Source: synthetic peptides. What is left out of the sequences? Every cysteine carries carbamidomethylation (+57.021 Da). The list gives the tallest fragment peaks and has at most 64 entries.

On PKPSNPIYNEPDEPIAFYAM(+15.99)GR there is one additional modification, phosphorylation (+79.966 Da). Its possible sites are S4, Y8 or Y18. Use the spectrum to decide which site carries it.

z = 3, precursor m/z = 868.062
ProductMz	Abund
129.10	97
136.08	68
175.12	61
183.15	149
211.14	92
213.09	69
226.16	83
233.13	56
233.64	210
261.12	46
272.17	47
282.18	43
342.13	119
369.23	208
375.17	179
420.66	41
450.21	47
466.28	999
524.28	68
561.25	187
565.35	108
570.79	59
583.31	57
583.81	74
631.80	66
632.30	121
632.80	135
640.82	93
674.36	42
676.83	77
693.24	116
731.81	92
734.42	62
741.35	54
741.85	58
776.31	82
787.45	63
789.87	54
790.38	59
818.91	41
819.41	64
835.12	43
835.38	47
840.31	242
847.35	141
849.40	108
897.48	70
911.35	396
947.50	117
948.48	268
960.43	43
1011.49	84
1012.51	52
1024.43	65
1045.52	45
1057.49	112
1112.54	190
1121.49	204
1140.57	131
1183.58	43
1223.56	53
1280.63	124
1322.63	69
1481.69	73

Site: Y18. Peptide: PKPSNPIYNEPDEPIAFY(+79.97)AM(+15.99)GR. The site that agrees with y6 at 840.31, y7 at 911.35 and y9 at 1121.49 is Y18 and not Y8. Looking at y6 at 840.31, y7 at 911.35 and y9 at 1121.49, the match is with Y18, not with S4.

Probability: 99%
Fragment assignments: 136.08 immonium Y, 175.12 y1, 226.16 b2, 282.18 int. PIA, 342.13 int. EPD, 420.66 y6 2+, 450.21 y4, 524.28 b5, 561.25 y9 2+, 570.79 b10 2+, 676.83 b12 2+, 693.24 y5, 731.81 y12 2+, 734.42 b7, 741.35 b13 2+, 741.85 b13 2+ iso1, 776.31 y6-CH4SO, 789.87 b14 2+, 790.38 b14 2+ iso1, 840.31 y6, 847.35 y7-CH4SO, 897.48 b8, 911.35 y7, 960.43 y8-CH4SO, 1024.43 y8, 1057.49 y9-CH4SO, 1121.49 y9, 1140.57 b10, 1481.69 b13